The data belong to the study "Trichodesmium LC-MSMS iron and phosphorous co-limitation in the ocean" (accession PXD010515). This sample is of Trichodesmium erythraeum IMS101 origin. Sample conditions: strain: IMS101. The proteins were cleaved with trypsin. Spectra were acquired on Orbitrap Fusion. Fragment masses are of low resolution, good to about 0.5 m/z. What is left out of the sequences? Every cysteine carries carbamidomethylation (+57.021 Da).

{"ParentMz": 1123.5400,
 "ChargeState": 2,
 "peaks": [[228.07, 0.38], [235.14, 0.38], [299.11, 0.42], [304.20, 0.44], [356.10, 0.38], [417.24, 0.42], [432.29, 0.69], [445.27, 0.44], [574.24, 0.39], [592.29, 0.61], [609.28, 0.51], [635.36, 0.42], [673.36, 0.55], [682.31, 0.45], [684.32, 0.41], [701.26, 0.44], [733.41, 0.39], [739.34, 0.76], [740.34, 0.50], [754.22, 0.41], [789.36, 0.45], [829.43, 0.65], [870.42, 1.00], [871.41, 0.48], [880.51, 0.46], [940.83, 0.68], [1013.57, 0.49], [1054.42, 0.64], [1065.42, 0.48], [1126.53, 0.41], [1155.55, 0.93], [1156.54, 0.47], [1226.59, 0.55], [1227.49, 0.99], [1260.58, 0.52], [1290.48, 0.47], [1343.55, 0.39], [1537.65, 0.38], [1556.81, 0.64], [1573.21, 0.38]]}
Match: VGFQSTATNNATALMFSCLGR
Match confidence: 0.90
Other possibilities: n/a
Bond coverage: 8 of 20
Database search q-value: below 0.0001
Protein match: FIST C-domain domain-containing protein (Tery_3390, Q10Z33)
Organism: Trichodesmium erythraeum
Precursor neutral mass: 2245.065 Da
Assigned peaks: b3 304.20, b4 432.29, y5 592.29, b7-H2O 673.36, y6 739.34, y7 870.42, y7 M+1 871.41, y9 1054.42, y10 1155.55, y10 M+1 1156.54, y11 1226.59